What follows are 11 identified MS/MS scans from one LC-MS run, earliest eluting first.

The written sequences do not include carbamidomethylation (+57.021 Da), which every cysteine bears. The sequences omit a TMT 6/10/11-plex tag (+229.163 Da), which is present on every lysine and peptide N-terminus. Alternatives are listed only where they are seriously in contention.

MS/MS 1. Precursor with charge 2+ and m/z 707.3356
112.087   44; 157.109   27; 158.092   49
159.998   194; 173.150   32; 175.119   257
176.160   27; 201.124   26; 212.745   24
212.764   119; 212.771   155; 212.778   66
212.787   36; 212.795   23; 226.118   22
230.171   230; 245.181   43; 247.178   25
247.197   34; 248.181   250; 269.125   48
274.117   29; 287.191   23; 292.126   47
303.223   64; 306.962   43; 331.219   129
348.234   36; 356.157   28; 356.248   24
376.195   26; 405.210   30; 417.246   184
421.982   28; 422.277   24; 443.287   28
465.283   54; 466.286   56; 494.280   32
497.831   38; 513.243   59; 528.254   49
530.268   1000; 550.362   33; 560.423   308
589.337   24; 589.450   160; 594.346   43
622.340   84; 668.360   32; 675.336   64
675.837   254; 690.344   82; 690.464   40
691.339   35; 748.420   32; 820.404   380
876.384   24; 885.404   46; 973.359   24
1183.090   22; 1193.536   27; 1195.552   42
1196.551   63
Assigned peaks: 112.087 imm(R-NH3) | 157.109 y1-H2O | 158.092 y1-NH3 | 175.119 y1 | 230.171 cleaved tag | 269.125 internal PGN | 303.223 a1 | 331.219 b1 | 356.157 internal PGNS | 376.195 y3 | 466.286 a2 | 494.280 b2 | 513.243 y5-NH3 | 530.268 y5 | 594.346 a3 | 622.340 b3 | 675.336 p-CH4SO++ | 820.404 b5-CH4SO
Top candidate: TYQM[+15.9949]DPGNSR
Assignment confidence: 99%
Other contenders: none
Mass error: +0.7 ppm | Explained intensity: 47% | Bond coverage: 6 of 9 | Protein: Delta-aminolevulinic acid dehydratase (hemB, P43087) | Protein positions: 222-231

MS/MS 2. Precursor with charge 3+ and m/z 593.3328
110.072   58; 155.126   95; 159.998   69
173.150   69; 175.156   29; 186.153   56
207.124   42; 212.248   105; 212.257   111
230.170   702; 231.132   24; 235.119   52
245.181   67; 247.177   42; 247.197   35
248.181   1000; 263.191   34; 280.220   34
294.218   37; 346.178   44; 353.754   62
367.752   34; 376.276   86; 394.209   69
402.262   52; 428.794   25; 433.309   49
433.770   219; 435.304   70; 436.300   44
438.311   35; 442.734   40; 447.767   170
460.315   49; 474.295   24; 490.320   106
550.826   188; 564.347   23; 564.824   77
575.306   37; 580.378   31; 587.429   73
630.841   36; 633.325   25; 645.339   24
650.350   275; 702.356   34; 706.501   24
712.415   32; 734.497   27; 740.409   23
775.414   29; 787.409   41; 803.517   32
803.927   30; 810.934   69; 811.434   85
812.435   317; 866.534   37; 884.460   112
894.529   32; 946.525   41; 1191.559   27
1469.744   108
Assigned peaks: 110.072 imm(H) | 230.170 cleaved tag | 294.218 b1++ | 367.752 b2++ | 376.276 y1 | 394.209 y4++ | 442.734 y5++ | 447.767 b3++ | 490.320 y2 | 564.824 b5++ | 587.429 b1 | 633.325 y3-NH3 | 650.350 y3 | 706.501 a2 | 734.497 b2 | 787.409 y4 | 866.534 a3 | 884.460 y5 | 894.529 b3 | 1191.559 y7
Top candidate: KFCPHCNK
Assignment confidence: 99%
Other contenders: none
Mass error: +1.7 ppm | Explained intensity: 36% | Bond coverage: 7 of 7 | Protein: Large ribosomal subunit protein bL33 (rpmG, Q31P67) | Protein positions: 49-56

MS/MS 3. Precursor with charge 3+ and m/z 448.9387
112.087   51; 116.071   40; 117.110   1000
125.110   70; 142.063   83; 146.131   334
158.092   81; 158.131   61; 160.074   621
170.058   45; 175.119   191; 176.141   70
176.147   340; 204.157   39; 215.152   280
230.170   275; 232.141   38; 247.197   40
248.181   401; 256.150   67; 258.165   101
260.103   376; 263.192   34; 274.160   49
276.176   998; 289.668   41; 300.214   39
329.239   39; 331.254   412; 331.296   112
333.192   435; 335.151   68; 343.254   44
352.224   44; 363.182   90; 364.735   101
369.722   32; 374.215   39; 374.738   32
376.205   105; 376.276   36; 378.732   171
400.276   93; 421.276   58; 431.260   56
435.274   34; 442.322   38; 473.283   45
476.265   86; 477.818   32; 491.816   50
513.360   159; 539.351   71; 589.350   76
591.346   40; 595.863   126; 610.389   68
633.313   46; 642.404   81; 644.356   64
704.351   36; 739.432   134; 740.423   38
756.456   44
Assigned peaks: 112.087 imm(R-NH3) | 158.092 y1-NH3 | 175.119 y1 | 230.170 cleaved tag | 232.141 y2 | 363.182 y3 | 378.732 b5++ | 435.274 b6++ | 476.265 y4 | 491.816 b7++ | 539.351 b3-NH3 | 589.350 y5 | 610.389 b4-NH3 | 739.432 b5-NH3 | 756.456 b5
Top candidate: RLGAEILMGR
Assignment confidence: 90%
Other contenders: none
Mass error: +2.4 ppm | Explained intensity: 16% | Bond coverage: 5 of 9

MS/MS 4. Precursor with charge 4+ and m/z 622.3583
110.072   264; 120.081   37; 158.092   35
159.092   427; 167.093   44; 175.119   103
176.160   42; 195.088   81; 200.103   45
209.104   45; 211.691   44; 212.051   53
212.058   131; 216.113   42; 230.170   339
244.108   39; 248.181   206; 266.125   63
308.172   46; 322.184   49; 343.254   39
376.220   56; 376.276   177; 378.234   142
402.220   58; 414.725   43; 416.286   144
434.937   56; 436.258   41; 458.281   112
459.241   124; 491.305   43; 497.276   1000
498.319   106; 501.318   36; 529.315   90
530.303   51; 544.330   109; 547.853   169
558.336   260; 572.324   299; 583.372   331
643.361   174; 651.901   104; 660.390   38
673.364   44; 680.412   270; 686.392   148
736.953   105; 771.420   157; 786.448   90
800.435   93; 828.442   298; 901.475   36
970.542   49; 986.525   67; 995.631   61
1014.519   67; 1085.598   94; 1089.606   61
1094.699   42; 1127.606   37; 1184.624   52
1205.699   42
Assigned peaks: 110.072 imm(H) | 120.081 imm(F) | 159.092 imm(W) | 167.093 internal GH-CO | 195.088 internal GH | 200.103 internal AQ | 209.104 internal HA | 216.113 internal GW-CO | 230.170 cleaved tag | 244.108 internal GW | 266.125 internal GHA | 308.172 internal LGH | 376.276 y1 | 402.220 b2 | 434.937 y7+++ | 459.241 b3 | 491.305 y2 | 498.319 y4++ | 544.330 a4 | 547.853 y5++ | 572.324 b4 | 583.372 y6++ | 643.361 b5 | 651.901 y7++ | 680.412 y8++ | 736.953 y9++ | 771.420 b6 | 828.442 b7 | 986.525 a8 | 995.631 y4 | 1014.519 b8 | 1094.699 y5 | 1127.606 b9 | 1184.624 b10
Top candidate: GDGIAQGWLGHAVFKDK
Assignment confidence: 99%
Other contenders: none
Mass error: -0.4 ppm | Explained intensity: 56% | Bond coverage: 14 of 16 | Protein: Photosystem II CP47 reaction center protein (psbB, P31094) | Protein positions: 333-349

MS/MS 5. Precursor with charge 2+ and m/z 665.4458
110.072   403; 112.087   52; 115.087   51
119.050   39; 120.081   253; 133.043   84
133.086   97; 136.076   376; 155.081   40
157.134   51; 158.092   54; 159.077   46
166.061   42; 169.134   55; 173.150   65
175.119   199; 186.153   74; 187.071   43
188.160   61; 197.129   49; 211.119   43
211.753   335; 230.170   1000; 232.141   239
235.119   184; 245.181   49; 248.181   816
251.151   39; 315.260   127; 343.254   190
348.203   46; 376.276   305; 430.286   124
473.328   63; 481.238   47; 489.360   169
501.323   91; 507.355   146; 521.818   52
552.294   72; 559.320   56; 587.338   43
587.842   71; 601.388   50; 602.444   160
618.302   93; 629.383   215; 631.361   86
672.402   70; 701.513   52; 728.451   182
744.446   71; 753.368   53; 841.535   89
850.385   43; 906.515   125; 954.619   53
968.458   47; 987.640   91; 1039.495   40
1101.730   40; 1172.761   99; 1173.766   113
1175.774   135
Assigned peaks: 230.170 cleaved tag | 315.260 a1 | 343.254 b1 | 376.276 y1 | 430.286 b2 | 473.328 a3 | 489.360 y2 | 501.323 b3 | 601.388 a4 | 602.444 y3 | 629.383 b4 | 701.513 y4 | 728.451 b5 | 841.535 b6 | 954.619 b7 | 987.640 y7
Top candidate: LSAQVLLK
Assignment confidence: 99%
Other contenders: none
Mass error: -2.0 ppm | Explained intensity: 35% | Bond coverage: 7 of 7

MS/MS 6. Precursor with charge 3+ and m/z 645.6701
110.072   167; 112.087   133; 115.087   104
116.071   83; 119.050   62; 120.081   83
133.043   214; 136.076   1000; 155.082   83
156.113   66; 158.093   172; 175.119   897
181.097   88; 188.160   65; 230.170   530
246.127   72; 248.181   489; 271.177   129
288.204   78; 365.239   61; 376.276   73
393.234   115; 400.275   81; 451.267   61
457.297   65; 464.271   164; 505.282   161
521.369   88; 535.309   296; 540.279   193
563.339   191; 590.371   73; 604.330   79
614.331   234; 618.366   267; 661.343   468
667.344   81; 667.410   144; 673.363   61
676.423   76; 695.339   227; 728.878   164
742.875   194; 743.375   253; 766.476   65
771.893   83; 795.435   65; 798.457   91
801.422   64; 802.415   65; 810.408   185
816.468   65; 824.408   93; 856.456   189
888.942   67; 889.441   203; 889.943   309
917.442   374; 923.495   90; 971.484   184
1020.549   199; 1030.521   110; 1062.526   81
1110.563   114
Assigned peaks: 112.087 imm(R-NH3) | 133.043 imm(C(cam)) | 136.076 imm(Y) | 158.093 y1-NH3 | 175.119 y1 | 230.170 cleaved tag | 271.177 y2-NH3 | 288.204 y2 | 365.239 a1 | 393.234 b1 | 451.267 y3 | 464.271 b2 | 535.309 b3 | 540.279 b7++ | 614.331 y4 | 661.343 b9++ | 667.344 a4 | 695.339 b4 | 742.875 b10++ | 743.375 y5 | 771.893 y12++ | 824.408 b11++ | 856.456 y6 | 971.484 y7 | 1062.526 b7-NH3 | 1110.563 y8-NH3
Top candidate: YAACIRDLEYYLR
Assignment confidence: 99%
Other contenders: none
Mass error: -2.0 ppm | Explained intensity: 56% | Bond coverage: 11 of 12 | Protein: Allophycocyanin beta chain (apcB, P06113) | Protein positions: 78-90

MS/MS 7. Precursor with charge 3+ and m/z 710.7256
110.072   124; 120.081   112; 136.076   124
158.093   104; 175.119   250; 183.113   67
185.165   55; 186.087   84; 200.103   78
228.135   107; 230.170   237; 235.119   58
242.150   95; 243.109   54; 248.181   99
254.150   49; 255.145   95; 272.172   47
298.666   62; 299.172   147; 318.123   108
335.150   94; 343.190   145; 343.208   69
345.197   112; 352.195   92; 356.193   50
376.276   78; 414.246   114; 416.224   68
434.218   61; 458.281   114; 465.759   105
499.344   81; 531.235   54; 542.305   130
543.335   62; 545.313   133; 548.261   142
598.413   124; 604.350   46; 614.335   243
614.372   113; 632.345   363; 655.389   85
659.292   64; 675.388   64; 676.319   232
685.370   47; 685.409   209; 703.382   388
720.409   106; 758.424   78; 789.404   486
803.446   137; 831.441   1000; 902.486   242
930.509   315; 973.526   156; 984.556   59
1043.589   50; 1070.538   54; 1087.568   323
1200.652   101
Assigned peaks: 158.093 y1-NH3 | 175.119 y1 | 186.087 internal NA | 200.103 internal AQ | 228.135 internal QV | 230.170 cleaved tag | 242.150 internal LQ | 243.109 internal QN | 299.172 internal AQV | 318.123 y2-NH3 | 335.150 y2 | 345.197 b1 | 356.193 internal LQN | 434.218 y3 | 458.281 b2 | 531.235 y4-NH3 | 545.313 b3 | 548.261 y4 | 604.350 a4 | 614.335 b4-H2O | 632.345 b4 | 659.292 y5-NH3 | 675.388 a5 | 676.319 y5 | 685.370 b5-H2O | 703.382 b5 | 789.404 y6 | 803.446 a6 | 831.441 b6 | 902.486 y7 | 930.509 b7 | 973.526 y8 | 1043.589 b8 | 1070.538 y9-NH3 | 1087.568 y9 | 1200.652 y10
Top candidate: DLSSAQVLNAILQNVCR
Assignment confidence: 99%
Other contenders: none
Mass error: +3.9 ppm | Explained intensity: 71% | Bond coverage: 16 of 16 | Protein: Glucose-6-phosphate 1-dehydrogenase (zwf, P29686) | Protein positions: 173-189

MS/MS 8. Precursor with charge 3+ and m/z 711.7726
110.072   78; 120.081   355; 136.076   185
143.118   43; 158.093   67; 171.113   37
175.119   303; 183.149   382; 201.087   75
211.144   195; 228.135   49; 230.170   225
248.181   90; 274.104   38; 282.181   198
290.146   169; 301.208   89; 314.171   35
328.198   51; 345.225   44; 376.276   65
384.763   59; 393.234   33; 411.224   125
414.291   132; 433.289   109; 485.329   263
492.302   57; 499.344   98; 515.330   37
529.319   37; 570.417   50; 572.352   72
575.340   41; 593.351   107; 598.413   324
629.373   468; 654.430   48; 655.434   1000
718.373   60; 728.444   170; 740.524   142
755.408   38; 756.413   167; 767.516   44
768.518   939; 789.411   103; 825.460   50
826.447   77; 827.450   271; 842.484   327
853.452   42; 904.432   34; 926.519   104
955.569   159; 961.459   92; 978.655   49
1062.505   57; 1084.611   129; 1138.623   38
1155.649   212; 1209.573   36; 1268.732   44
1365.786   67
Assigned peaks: 143.118 internal LG-CO | 158.093 y1-NH3 | 171.113 internal LG | 175.119 y1 | 183.149 internal LP-CO | 201.087 internal AE | 211.144 internal LP | 228.135 internal LN | 230.170 cleaved tag | 282.181 internal PIA | 301.208 b1 | 314.171 internal IAE | 328.198 y3-NH3 | 345.225 y3 | 411.224 internal PIAE | 414.291 b2 | 485.329 b3 | 515.330 y5 | 570.417 a4 | 572.352 y6 | 598.413 b4 | 629.373 y7 | 655.434 b5 | 728.444 y8 | 740.524 a6 | 768.518 b6 | 825.460 y9-NH3 | 842.484 y9 | 955.569 y10 | 978.655 b8 | 1084.611 y11 | 1138.623 y12-NH3 | 1155.649 y12 | 1268.732 y13 | 1365.786 y14
Top candidate: ALALGLPIAELNVGGGLGIR
Assignment confidence: 99%
Other contenders: none
Mass error: +3.5 ppm | Explained intensity: 71% | Bond coverage: 17 of 19 | Protein: Diaminopimelate decarboxylase (lysA, Q31RM5) | Protein positions: 259-278
Probable co-eluting peptide: YVTYAVFTGDASILDDR [z=3] - 290.146 y2 | 492.302 b2 | 593.351 b3 | 718.373 y6 | 756.413 b4 | 789.411 y7 | 827.450 b5 | 904.432 y8 | 926.519 b6 | 961.459 y9 | 1062.505 y10 | 1209.573 y11

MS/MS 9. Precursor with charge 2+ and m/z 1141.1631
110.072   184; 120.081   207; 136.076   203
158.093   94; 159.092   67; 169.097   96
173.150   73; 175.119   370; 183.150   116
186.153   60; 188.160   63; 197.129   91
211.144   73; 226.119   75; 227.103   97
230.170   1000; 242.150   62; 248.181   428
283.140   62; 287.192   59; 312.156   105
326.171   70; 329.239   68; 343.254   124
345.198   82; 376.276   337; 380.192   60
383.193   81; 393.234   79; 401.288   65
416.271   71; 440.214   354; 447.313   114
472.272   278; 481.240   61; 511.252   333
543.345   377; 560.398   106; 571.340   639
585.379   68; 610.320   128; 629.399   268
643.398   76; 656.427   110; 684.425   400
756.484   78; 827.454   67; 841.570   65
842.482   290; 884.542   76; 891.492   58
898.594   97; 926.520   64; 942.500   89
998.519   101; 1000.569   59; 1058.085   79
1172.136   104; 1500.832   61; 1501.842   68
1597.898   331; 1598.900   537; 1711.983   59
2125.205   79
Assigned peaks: 120.081 imm(F) | 158.093 y1-NH3 | 175.119 y1 | 230.170 cleaved tag | 283.140 internal PNA | 287.192 b1 | 380.192 internal PPNA | 401.288 y3 | 472.272 b4 | 481.240 internal PPNAT | 543.345 a5 | 571.340 b5 | 629.399 y5 | 656.427 a6 | 684.425 b6 | 891.492 y7 | 1500.832 y13 | 1501.842 y13 iso1 | 1597.898 y14 | 1598.900 y14 iso1
Top candidate: GAGGVIPPNATLIFDVELIR
Assignment confidence: 90%
Other contenders: none
Mass error: +3.1 ppm | Explained intensity: 50% | Bond coverage: 9 of 19 | Protein: Peptidyl-prolyl cis-trans isomerase (Synpcc7942_2354, Q31KN5) | Protein positions: 152-171

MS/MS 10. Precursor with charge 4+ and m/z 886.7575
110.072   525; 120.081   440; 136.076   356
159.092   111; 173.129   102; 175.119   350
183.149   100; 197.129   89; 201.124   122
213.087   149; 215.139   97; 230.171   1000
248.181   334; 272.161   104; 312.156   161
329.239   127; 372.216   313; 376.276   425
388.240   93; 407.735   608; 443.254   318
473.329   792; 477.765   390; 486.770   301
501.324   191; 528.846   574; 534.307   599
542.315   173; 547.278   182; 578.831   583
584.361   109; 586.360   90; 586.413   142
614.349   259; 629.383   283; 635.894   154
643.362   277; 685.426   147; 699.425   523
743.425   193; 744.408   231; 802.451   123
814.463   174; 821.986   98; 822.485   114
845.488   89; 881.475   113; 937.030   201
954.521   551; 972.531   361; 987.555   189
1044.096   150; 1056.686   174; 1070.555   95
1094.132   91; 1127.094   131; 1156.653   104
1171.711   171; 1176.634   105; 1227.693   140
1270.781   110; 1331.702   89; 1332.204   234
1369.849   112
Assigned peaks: 230.171 cleaved tag | 272.161 internal ASI | 376.276 y1 | 388.240 b2 | 473.329 y2 | 501.324 b3 | 528.846 y5++ | 584.361 y3-H2O | 586.360 y6++ | 629.383 b4 | 635.894 y7++ | 685.426 y8++ | 699.425 y4 | 743.425 b5 | 814.463 b6 | 821.986 y10++ | 822.485 y10++ iso1 | 937.030 y12++ | 954.521 b8-H2O | 972.531 b8 | 987.555 y13++ | 1044.096 y14++ | 1056.686 y5 | 1156.653 b10 | 1171.711 y6 | 1227.693 b11 | 1270.781 y7 | 1369.849 y8
Top candidate: SALQNAASIAAMVLTTECIVVDKPEPK
Assignment confidence: 90%
Other contenders: none
Mass error: +9.8 ppm | Explained intensity: 46% | Bond coverage: 19 of 26 | Protein: Chaperonin GroEL (groEL, P22879) | Protein positions: 502-528

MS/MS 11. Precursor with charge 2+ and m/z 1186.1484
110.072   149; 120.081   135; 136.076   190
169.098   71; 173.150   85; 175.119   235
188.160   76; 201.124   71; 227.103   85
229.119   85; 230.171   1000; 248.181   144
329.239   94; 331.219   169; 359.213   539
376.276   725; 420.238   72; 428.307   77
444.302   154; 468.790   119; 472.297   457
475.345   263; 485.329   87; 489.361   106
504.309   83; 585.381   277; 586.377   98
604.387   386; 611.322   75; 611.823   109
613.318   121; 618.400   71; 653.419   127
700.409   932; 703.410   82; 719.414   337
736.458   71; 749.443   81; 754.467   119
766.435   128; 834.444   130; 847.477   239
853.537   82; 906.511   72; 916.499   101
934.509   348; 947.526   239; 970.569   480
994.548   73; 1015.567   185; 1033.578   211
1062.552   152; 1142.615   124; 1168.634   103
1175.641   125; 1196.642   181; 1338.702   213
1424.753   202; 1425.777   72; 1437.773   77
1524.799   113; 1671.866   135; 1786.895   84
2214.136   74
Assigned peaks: 120.081 imm(F) | 136.076 imm(Y) | 201.124 internal LD-CO | 229.119 internal LD | 230.171 cleaved tag | 331.219 a1 | 359.213 b1 | 376.276 y1 | 444.302 a2 | 472.297 b2 | 475.345 y2 | 585.381 b3 | 586.377 y3-H2O | 604.387 y3 | 700.409 b4 | 719.414 y4 | 834.444 y5 | 847.477 b5 | 906.511 a6 | 916.499 b6-H2O | 934.509 b6 | 947.526 y6 | 1015.567 b7-H2O | 1033.578 b7 | 1062.552 y7 | 1175.641 y8 | 1196.642 b8 | 1338.702 y9 | 1424.753 b10 | 1437.773 y10 | 1524.799 y11 | 1671.866 y12 | 1786.895 y13
Top candidate: ELLDFSVYLDIDDEVK
Assignment confidence: 90%
Other contenders: none
Mass error: +8.9 ppm | Explained intensity: 71% | Bond coverage: 15 of 15

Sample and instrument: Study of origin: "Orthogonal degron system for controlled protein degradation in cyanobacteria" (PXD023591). Source species: Synechococcus elongatus PCC 7942 = FACHB-805. Recorded for this sample: strain: PCC 7942; method: TMT labelling, nanoLC-MS/MS Q Exactive HF-X, HCD DDA; mixed conditions: uninduced, 2 h induced, 4 h induced degron system (3 replicates each). Proteolysis was carried out with trypsin.